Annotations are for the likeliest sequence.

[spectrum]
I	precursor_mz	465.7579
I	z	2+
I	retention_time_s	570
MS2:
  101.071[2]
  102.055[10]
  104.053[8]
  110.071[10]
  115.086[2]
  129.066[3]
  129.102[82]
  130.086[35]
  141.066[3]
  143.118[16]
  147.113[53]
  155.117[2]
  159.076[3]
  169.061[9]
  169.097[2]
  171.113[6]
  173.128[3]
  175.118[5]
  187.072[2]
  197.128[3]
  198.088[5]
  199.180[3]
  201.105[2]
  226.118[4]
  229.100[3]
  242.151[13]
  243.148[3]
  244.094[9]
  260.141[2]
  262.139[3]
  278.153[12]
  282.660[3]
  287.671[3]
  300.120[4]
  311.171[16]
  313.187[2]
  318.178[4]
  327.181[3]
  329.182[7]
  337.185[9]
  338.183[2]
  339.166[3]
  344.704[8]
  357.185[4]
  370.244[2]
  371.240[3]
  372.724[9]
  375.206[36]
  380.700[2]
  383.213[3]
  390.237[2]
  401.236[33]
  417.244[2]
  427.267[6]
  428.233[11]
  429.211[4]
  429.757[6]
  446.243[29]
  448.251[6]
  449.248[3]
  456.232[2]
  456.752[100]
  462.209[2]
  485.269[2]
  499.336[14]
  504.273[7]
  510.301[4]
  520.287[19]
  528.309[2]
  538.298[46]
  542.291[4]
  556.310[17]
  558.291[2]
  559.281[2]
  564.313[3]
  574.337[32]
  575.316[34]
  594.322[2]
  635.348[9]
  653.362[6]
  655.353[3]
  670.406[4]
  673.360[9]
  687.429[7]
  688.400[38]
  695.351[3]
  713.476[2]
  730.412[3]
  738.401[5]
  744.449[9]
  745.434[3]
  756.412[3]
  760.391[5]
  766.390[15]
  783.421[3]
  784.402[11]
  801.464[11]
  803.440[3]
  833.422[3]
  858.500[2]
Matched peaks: 147.113 [y(1) +K] | 278.153 [y(2) +M] | 375.206 [y(3) +P] | 446.243 [y(4) +A] | 574.337 [y(5) +K] | 287.671 [y(5)²⁺] | 687.429 [y(6) +I] | 744.449 [y(7) +G] | 372.724 [y(7)²⁺] | 801.464 [y(8) +G] | 401.236 [y(8)²⁺] | 187.072 [b(2) +EG] | 244.094 [b(3) +G] | 485.269 [b(5) +IK] | 556.310 [b(6) +A] | 653.362 [b(7) +P] | 327.181 [b(7)²⁺] | 784.402 [b(8) +M] | 129.102 [y(1)-H2O] | 130.086 [y(1)-NH3] | 260.141 [y(2)-H2O] | 428.233 [y(4)-H2O] | 429.211 [y(4)-NH3] | 169.061 [b(2)-H2O] | 339.166 [b(4)-H2O] | 538.298 [b(6)-H2O] | 635.348 [b(7)-H2O] | 318.178 [b(7)-H2O²⁺] | 766.390 [b(8)-H2O] | 102.055 [a(1)] | 159.076 [a(2)] | 756.412 [a(8)] | 456.752 [precursor-H2O²⁺] | 143.118 [internal-GI-CO] | 169.097 [internal-AP] | 171.113 [internal-GI] | 201.105 [internal-PM-CO] | 229.100 [internal-PM] | 370.244 [internal-GIKA] | 104.053 [M immonium]
Peptide: EGGIKAPMK [0.99]
Mods: none
Calculated mass: 929.5004 Da
Mass error: +0.9 ppm
Matched intensity: 66%
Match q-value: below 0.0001
Species: Akkermansia muciniphila
Precursor neutral mass: 929.501 Da

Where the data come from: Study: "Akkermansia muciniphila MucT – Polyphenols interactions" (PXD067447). Species: Akkermansia muciniphila ATCC BAA-835. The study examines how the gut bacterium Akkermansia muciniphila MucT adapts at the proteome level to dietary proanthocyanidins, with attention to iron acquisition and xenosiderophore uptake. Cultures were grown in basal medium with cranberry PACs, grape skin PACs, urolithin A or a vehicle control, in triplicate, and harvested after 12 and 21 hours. Sample conditions: strain: MucT (ATCC BAA-835); material: cells; medium: basal medium; treatment: vehicle control; time: 12 h. The enzyme used for digestion was trypsin. Acquisition: HCD on Orbitrap Exploris 480.